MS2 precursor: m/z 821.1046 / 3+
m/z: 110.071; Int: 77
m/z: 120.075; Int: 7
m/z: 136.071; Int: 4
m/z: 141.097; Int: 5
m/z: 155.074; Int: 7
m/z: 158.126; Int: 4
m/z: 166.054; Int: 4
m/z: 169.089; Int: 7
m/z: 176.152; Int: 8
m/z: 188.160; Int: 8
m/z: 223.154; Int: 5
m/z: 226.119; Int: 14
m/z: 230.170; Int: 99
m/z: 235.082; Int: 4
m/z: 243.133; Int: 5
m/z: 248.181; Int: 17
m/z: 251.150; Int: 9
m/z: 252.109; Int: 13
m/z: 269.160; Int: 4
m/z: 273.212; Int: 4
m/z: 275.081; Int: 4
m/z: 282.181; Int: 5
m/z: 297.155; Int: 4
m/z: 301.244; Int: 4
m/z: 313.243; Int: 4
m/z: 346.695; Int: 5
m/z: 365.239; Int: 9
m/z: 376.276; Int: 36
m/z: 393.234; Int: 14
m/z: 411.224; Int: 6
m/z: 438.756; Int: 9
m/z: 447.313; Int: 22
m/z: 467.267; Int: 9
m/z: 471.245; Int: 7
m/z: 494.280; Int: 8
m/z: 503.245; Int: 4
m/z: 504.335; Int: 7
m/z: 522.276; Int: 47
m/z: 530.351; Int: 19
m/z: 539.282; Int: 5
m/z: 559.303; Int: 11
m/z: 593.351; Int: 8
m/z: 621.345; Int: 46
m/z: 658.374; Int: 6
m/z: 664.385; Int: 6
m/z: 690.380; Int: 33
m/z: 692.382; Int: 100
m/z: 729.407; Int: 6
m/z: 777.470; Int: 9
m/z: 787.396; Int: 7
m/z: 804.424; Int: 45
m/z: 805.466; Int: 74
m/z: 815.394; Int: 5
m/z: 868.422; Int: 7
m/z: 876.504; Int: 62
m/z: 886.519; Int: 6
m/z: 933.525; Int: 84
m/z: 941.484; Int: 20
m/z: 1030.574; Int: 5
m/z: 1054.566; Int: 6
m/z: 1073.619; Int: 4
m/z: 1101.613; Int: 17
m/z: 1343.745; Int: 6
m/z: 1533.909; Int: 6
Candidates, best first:
1. [TMT6plex]-YEVALAGPALELHNC[Carbamidomethyl]M[Oxidation]AK[TMT6plex] (confidence 99%)
Elemental formula: C103[13C]8H179N25[15N]2O31S2
Precursor error: +0.4 ppm
Intensity explained: 85%
Bond coverage: 14 of 17
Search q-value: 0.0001
Source protein: BRISC and BRCA1-A complex member 1 (BABAM1, Q9NWV8)
Residues: 280-297
Organism: Homo sapiens
Residues whose order the peaks leave open: L10-E11, N14-M16
Ions assigned:
m/z: 110.071; Int: 77 [immonium H]
m/z: 120.075; Int: 7 [?]
m/z: 136.071; Int: 4 [?]
m/z: 141.097; Int: 5 [?]
m/z: 155.074; Int: 7 [?]
m/z: 158.126; Int: 4 [?]
m/z: 166.054; Int: 4 [?]
m/z: 169.089; Int: 7 [?]
m/z: 176.152; Int: 8 [?]
m/z: 188.160; Int: 8 [?]
m/z: 223.154; Int: 5 [int LH-CO]
m/z: 226.119; Int: 14 [int AGP]
m/z: 230.170; Int: 99 [cleaved tag]
m/z: 235.082; Int: 4 [?]
m/z: 243.133; Int: 5 [int LE]
m/z: 248.181; Int: 17 [?]
m/z: 251.150; Int: 9 [int LH]
m/z: 252.109; Int: 13 [int HN]
m/z: 269.160; Int: 4 [?]
m/z: 273.212; Int: 4 [?]
m/z: 275.081; Int: 4 [int NC[Carbamidomethyl]]
m/z: 282.181; Int: 5 [int PAL]
m/z: 297.155; Int: 4 [int AGPA]
m/z: 301.244; Int: 4 [?]
m/z: 313.243; Int: 4 [?]
m/z: 346.695; Int: 5 [?]
m/z: 365.239; Int: 9 [a1]
m/z: 376.276; Int: 36 [y1]
m/z: 393.234; Int: 14 [b1]
m/z: 411.224; Int: 6 [int PALE]
m/z: 438.756; Int: 9 [?]
m/z: 447.313; Int: 22 [y2]
m/z: 467.267; Int: 9 [?]
m/z: 471.245; Int: 7 [y6-CH4SO++]
m/z: 494.280; Int: 8 [a2]
m/z: 503.245; Int: 4 [y6++]
m/z: 504.335; Int: 7 [?]
m/z: 522.276; Int: 47 [b2]
m/z: 530.351; Int: 19 [y3-CH4SO]
m/z: 539.282; Int: 5 [?]
m/z: 559.303; Int: 11 [?]
m/z: 593.351; Int: 8 [a3]
m/z: 621.345; Int: 46 [b3]
m/z: 658.374; Int: 6 [?]
m/z: 664.385; Int: 6 [a4]
m/z: 690.380; Int: 33 [y4-CH4SO]
m/z: 692.382; Int: 100 [b4]
m/z: 729.407; Int: 6 [?]
m/z: 777.470; Int: 9 [a5]
m/z: 787.396; Int: 7 [?]
m/z: 804.424; Int: 45 [y5-CH4SO]
m/z: 805.466; Int: 74 [b5]
m/z: 815.394; Int: 5 [?]
m/z: 868.422; Int: 7 [y5]
m/z: 876.504; Int: 62 [b6]
m/z: 886.519; Int: 6 [?]
m/z: 933.525; Int: 84 [b7]
m/z: 941.484; Int: 20 [y6-CH4SO]
m/z: 1030.574; Int: 5 [b8]
m/z: 1054.566; Int: 6 [y7-CH4SO]
m/z: 1073.619; Int: 4 [a9]
m/z: 1101.613; Int: 17 [b9]
m/z: 1343.745; Int: 6 [b11]
m/z: 1533.909; Int: 6 [?]

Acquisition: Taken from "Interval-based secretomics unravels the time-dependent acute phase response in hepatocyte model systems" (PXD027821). The sample comes from Homo sapiens. Enzymatic digestion was performed using trypsin. Note that the instrument was Q Exactive.